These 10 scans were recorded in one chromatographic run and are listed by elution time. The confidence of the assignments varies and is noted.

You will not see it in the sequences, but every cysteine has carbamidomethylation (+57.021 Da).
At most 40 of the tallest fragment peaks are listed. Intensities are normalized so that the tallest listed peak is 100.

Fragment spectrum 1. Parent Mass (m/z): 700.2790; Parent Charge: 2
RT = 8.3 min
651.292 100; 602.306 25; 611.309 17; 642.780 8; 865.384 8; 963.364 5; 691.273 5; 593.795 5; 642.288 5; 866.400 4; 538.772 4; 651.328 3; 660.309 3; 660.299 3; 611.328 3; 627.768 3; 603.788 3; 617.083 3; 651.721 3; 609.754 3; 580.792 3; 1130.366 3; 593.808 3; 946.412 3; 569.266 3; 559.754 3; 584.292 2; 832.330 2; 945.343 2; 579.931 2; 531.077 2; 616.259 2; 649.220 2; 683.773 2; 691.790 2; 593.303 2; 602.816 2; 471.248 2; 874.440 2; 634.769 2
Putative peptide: LRS(+79.97)PS(+79.97)NDSAHR
ID confidence: low
Close rivals: LRS(+79.97)PSNDS(+79.97)AHR (very low)
From protein: Zinc finger CCCH domain-containing protein 13 (ZC3H13, Q5T200)
Measured neutral mass: 1398.543 Da
Explained peaks (top candidate): 651.292 prec-H3PO4(2+) | 691.273 prec-H2O(2+) | 832.330 b7-H3PO4 | 865.384 y8-H3PO4 | 945.343 y8-H2O | 963.364 y8 | 1130.366 y9

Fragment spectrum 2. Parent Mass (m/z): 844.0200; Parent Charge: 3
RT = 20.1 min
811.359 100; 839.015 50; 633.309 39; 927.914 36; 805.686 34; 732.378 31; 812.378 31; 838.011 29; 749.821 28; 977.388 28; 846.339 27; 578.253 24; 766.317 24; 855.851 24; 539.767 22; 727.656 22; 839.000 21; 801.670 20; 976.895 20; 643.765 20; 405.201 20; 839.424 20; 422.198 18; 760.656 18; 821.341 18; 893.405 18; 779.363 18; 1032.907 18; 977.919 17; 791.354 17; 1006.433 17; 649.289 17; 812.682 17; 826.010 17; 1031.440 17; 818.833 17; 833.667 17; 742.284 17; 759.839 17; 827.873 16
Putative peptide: FSSQQAATKQS(+79.97)NAS(+79.97)SDVEVEEK
ID confidence: very low
Close rivals: FSSQQAATKQSNAS(+79.97)S(+79.97)DVEVEEK (very low); FSSQQAATKQS(+79.97)NASS(+79.97)DVEVEEK (very low); FSSQQAAT(+79.97)KQSNAS(+79.97)SDVEVEEK (very low)
Measured neutral mass: 2529.038 Da
Explained peaks (top candidate): 405.201 y3 | 578.253 b5 | 633.309 y5 | 643.765 y11(2+) | 649.289 b6 | 732.378 y6 | 749.821 b14-H3PO4(2+) | 811.359 prec-H3PO4(3+) | 838.011 prec-H2O(3+) | 846.339 y14-H2O(2+) | 927.914 y17-H3PO4(2+) | 976.895 y17(2+) | 977.388 y17(2+) M+1

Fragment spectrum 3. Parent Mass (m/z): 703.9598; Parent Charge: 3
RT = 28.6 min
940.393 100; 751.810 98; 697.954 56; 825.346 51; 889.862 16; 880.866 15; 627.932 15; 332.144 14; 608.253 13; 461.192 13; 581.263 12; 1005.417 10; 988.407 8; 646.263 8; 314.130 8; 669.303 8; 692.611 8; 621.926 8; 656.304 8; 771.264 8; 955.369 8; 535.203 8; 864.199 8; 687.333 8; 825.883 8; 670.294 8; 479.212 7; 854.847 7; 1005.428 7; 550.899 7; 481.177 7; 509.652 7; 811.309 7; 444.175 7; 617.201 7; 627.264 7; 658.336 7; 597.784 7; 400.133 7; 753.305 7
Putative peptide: TETEFPDEDEETRLY(+79.97)R
ID confidence: high
Modified residues: phosphorylation on Y15
Chemical formula: C86H129N22O38P
Precursor mass error: -0.0 ppm
Intensity explained: 65%
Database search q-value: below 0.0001
From protein: RNA-binding protein 33 (RBM33, Q96EV2)
Measured neutral mass: 2108.858 Da
Explained peaks: 314.130 b3-H2O | 332.144 b3 | 461.192 b4 | 608.253 b5 | 627.264 y14(3+) | 670.294 y4-NH3 | 687.333 y4 | 697.954 prec-H2O(3+) | 751.810 y11(2+) | 825.346 y12(2+) | 880.866 y13-H2O(2+) | 889.862 y13(2+) | 940.393 y14(2+)

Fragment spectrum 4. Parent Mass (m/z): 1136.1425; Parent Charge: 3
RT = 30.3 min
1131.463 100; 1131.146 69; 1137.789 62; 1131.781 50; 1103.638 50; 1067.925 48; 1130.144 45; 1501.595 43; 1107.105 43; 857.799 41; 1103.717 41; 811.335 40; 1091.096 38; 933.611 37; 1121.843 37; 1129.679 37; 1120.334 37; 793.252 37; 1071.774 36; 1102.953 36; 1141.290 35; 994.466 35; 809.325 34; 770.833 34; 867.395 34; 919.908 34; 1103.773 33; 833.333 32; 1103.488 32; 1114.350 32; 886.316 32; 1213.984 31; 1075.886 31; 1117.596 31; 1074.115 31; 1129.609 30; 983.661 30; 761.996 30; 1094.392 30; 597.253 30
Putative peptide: none found
Measured neutral mass: 3405.406 Da

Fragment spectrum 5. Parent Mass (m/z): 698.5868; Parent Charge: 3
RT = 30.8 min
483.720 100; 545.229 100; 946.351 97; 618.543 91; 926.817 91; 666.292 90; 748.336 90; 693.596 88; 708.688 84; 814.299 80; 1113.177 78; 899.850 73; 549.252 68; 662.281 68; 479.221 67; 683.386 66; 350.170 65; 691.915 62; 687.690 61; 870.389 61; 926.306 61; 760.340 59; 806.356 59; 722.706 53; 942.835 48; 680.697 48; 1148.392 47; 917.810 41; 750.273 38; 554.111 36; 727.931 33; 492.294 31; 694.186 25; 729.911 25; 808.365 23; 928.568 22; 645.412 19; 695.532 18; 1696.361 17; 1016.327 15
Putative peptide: KS(+79.97)SADTEFSDECT(+79.97)TAER
ID confidence: very low
Close rivals: KSS(+79.97)ADTEFSDECT(+79.97)TAER (very low); KSSADT(+79.97)EFSDECT(+79.97)TAER (very low); KS(+79.97)SADTEFSDECTT(+79.97)AER (very low)
Measured neutral mass: 2092.739 Da
Explained peaks (top candidate): 946.351 b8 | 1148.392 b10

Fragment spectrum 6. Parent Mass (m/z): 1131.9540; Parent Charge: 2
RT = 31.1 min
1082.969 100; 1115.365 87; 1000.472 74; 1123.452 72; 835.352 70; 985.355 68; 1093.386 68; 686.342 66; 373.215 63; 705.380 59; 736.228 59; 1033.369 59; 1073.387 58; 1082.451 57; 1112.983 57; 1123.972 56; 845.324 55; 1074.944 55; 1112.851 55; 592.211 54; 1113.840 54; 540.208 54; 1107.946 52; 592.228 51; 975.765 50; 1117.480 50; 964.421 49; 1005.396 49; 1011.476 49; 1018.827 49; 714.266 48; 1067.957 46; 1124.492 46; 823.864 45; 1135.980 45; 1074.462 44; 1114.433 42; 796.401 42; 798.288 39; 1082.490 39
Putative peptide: LSEAVWQPEEHY(+79.97)SSS(+79.97)PEK
ID confidence: very low
Close rivals: LSEAVWQPEEHY(+79.97)S(+79.97)SSPEK (very low); LSEAVWQPEEHYS(+79.97)SS(+79.97)PEK (very low)
Measured neutral mass: 2261.893 Da
Explained peaks (top candidate): 373.215 y3 | 540.208 y4 | 686.342 b6 | 714.266 y6 | 796.401 b7-H2O | 985.355 b16-H2O(2+) | 1082.969 prec-H3PO4(2+) | 1123.452 prec-NH3(2+)

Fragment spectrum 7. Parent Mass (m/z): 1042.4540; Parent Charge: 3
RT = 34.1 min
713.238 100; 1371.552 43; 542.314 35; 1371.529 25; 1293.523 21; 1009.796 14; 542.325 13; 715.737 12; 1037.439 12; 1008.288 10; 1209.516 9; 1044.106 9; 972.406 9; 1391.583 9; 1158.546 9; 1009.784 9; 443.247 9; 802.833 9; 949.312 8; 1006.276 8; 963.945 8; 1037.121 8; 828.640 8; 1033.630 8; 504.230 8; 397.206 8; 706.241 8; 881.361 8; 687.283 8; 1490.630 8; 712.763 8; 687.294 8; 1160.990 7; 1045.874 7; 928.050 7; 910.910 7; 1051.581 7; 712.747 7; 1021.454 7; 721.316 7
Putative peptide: TLEVVS(+79.97)PSQSVTGSAGHTPYYQS(+79.97)PTDEK
ID confidence: very low
Close rivals: TLEVVSPS(+79.97)QSVTGSAGHTPYYQS(+79.97)PTDEK (very low)
Measured neutral mass: 3124.340 Da
Explained peaks (top candidate): 443.247 b4 | 542.314 b5 | 910.910 y17-H3PO4(2+) | 1009.796 prec-H3PO4(3+) | 1021.454 b9 | 1391.583 y25(2+)

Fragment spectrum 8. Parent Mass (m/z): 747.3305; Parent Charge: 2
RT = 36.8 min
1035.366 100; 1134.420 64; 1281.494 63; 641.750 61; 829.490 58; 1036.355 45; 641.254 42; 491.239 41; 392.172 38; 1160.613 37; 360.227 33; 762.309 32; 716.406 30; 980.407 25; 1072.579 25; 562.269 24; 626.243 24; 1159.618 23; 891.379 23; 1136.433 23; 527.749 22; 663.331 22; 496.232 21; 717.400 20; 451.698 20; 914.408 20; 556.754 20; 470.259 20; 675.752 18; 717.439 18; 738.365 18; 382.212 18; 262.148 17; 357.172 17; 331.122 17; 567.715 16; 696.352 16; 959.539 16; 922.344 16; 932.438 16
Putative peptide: VIFVDDY(+79.97)AVGCR
ID confidence: very high
Modified residues: phosphorylation on Y7
Chemical formula: C63H97N16O22PS
Precursor mass error: +2.9 ppm
Intensity explained: 41%
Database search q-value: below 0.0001
From protein: Dual E2 ubiquitin-conjugating enzyme/E3 ubiquitin-protein ligase BIRC6 (BIRC6, Q9NR09)
Measured neutral mass: 1492.646 Da
Explained peaks: 360.227 b3 | 392.172 y3 | 491.239 y4 | 562.269 y5 | 567.715 y9(2+) | 641.254 y10(2+) | 641.750 y10(2+) M+1 | 1035.366 y8 | 1134.420 y9 | 1281.494 y10

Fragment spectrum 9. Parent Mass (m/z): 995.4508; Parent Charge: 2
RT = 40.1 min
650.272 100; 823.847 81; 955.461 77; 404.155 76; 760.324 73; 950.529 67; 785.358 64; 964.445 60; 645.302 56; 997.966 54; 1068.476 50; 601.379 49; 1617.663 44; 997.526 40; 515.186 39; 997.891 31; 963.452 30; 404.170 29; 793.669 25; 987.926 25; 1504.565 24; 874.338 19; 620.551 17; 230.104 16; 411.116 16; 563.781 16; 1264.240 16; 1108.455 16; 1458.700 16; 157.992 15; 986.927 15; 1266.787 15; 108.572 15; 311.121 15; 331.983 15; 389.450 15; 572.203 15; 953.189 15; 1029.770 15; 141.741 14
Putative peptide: M(+15.99)QQQLDEY(+79.97)QELLDIK
ID confidence: high
Modified residues: oxidation on M1 and phosphorylation on Y8
Chemical formula: C82H133N20O33PS
Precursor mass error: +3.4 ppm
Intensity explained: 27%
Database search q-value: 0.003
From protein: Prelamin-A/C (LMNA, P02545)
Measured neutral mass: 1988.887 Da
Explained peaks: 404.155 b3 | 515.186 b4-NH3 | 645.302 b5 | 760.324 b6 | 785.358 y12-NH3(2+) | 963.452 prec-CH4SO(2+) | 986.927 prec-NH3(2+) | 1458.700 y11

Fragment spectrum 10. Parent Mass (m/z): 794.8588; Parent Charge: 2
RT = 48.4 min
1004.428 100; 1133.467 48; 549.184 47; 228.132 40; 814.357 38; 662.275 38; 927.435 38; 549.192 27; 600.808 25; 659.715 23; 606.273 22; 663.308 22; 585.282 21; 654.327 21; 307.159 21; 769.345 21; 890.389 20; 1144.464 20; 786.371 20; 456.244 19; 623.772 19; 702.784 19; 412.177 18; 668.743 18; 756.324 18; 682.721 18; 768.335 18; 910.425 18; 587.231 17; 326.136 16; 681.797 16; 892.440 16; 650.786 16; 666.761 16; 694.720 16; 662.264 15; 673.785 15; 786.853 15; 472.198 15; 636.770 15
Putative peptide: NLDLENDILY(+79.97)MR
ID confidence: very high
Modified residues: phosphorylation on Y10
Chemical formula: C65H106N17O25PS
Precursor mass error: +1.7 ppm
Intensity explained: 46%
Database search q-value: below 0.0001
From protein: Centrosomal protein of 290 kDa (CEP290, O15078)
Measured neutral mass: 1587.703 Da
Explained peaks: 228.132 b2 | 326.136 b3-NH3 | 456.244 b4 | 549.192 y3 | 585.282 b5 | 623.772 y9(2+) | 662.275 y4 | 814.357 b7 | 890.389 y6 | 910.425 b8-NH3 | 927.435 b8 | 1004.428 y7 | 1133.467 y8

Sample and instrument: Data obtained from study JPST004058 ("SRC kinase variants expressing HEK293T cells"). Organism(s): Homo sapiens. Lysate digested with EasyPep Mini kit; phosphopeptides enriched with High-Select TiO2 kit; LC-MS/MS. Sample details: strain: HEK293T; material: cell lysate; extract: TiO2 phosphopeptide enrichment. The digest was prepared with trypsin.